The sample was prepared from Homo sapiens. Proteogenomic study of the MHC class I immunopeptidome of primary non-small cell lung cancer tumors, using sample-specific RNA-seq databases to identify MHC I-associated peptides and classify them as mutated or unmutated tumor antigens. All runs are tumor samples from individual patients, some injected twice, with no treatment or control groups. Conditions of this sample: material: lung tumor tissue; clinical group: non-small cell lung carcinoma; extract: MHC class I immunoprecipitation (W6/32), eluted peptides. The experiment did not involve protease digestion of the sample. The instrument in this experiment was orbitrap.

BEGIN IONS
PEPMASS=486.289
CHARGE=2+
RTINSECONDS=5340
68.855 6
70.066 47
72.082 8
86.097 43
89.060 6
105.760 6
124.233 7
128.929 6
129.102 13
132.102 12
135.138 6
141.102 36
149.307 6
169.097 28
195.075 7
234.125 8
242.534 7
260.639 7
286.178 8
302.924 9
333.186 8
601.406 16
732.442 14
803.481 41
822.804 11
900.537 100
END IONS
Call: APAMIRISL
Posterior probability: 99%
Next best: n/a
PTMs: none; Matched intensity: 72%; Bonds covered: 5 of 8; Protein: Diacylglycerol kinase iota (DGKI, O75912); Position in protein: 687-695; Protein's organism: Homo sapiens; Order taken from the database: I5-S8
What each peak is: y8 (900.537); Imm-P (70.066); Imm-L/I (86.097); y7 (803.481); a2 (141.102); b2 (169.097); y5 (601.406); y6 (732.442); y1 (132.102)